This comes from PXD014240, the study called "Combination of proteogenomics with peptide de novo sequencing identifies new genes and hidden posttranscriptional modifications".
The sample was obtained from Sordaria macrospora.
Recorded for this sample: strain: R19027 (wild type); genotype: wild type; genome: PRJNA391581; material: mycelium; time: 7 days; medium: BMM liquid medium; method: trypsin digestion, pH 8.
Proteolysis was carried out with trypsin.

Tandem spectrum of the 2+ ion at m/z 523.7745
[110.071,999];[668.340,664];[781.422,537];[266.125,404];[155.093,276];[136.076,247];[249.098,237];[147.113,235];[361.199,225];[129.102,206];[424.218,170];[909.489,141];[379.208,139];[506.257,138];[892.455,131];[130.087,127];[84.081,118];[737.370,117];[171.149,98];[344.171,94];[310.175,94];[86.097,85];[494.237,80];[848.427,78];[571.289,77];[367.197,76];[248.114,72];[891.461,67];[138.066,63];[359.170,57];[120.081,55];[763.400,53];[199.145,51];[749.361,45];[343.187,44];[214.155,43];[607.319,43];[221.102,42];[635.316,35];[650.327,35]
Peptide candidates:
- HQLPFGGYK (0.99)
Mods: none; Precursor error: -0.1 ppm; Matched intensity: 80%; Bonds covered: 8 of 8; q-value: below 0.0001; Source protein: Aldehyde dehydrogenase (SMACR_08869, A0A8S8ZEQ2); Residues: 459-467; Precursor neutral mass: 1045.534 Da; Order taken from the database: none
Ions assigned:
147.113: y1
310.175: y2
367.197: y3
424.218: y4
571.289: y5
668.340: y6
781.422: y7
909.489: y8
266.125: b2
379.208: b3
737.370: b7
129.102: y1-H2O
130.087: y1-NH3
892.455: y8-NH3
248.114: b2-H2O
249.098: b2-NH3
361.199: b3-H2O
359.170: int PFGG
84.081: K-NH3 immonium
86.097: L/I immonium
110.071: H immonium
120.081: F immonium
136.076: Y immonium